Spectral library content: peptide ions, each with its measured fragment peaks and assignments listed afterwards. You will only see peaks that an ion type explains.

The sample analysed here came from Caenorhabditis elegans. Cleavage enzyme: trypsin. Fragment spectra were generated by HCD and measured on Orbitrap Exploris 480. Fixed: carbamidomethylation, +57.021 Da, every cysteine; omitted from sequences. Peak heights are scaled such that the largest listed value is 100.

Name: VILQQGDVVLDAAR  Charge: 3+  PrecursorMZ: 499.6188
175.118 50.4 = y1
185.164 53.0 = a2
213.159 28.5 = b2
317.192 39.3 = y3
432.215 71.6 = y4
545.302 100.0 = y5
644.367 47.6 = y6
754.403 33.7 = b7
Reliability: very high, 99%

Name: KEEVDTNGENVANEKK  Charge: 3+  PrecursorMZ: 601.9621
129.102 68.6 = y1-H2O
147.112 21.3 = y1
240.133 24.9 = b2-H2O
244.091 9.5 = internal EN
258.145 13.5 = b2
275.207 31.2 = y2
387.185 12.9 = b3
399.682 13.1 = b7-H2O^2+
401.722 14.7 = y7^2+
437.199 13.5 = b8^2+
486.253 28.4 = b4
494.755 11.5 = y9^2+
518.291 30.7 = y4
589.327 100.0 = y5
595.958 9.6 = precursor-H2O^3+
596.283 50.0 = precursor-NH3^3+
684.313 12.7 = b6-H2O
688.398 42.2 = y6
702.325 31.3 = b6
785.411 14.3 = y7-NH3
802.437 63.3 = y7
816.378 9.9 = b7
829.881 9.4 = y15-NH3^2+
838.385 24.1 = y15^2+
873.387 37.6 = b8
988.503 28.4 = y9
1002.437 31.2 = b9
1116.477 36.8 = b10
Reliability: very high, 99%

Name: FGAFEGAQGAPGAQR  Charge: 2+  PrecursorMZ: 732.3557
120.080 42.6 = immonium F
175.117 17.1 = y1
205.096 34.1 = b2
249.121 8.0 = internal FE-CO
276.133 52.9 = b3
277.114 7.7 = internal FE
303.174 5.4 = y2
334.136 7.7 = internal FEG
405.175 13.9 = internal GAFE
431.234 4.7 = y4
511.259 7.4 = y5-NH3
528.286 80.2 = y5
552.241 6.1 = b5
594.784 4.7 = y12^2+
599.325 14.3 = y6
656.346 70.9 = y7
723.343 6.1 = precursor-H2O^2+
784.400 46.1 = y8
855.434 23.1 = y9
895.430 9.7 = y10-NH3
912.458 100.0 = y10
1023.483 6.3 = y11-H2O
1041.499 44.3 = y11
1188.555 10.8 = y12
Reliability: very high, 99%

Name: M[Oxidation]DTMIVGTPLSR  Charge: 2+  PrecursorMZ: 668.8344
175.118 23.3 = y1
199.071 11.1 = b2-CH4SO
201.122 10.9 = internal LS
263.068 46.4 = b2
346.105 18.1 = b3-H2O
364.115 40.1 = b3
472.285 31.6 = y4
477.145 14.8 = b4-H2O
495.154 18.1 = b4
630.356 90.4 = y6
660.313 12.4 = precursor-NH3^2+
729.418 100.0 = y7
842.500 61.4 = y8
973.541 35.1 = y9
1074.592 21.6 = y10
Reliability: very high, 99%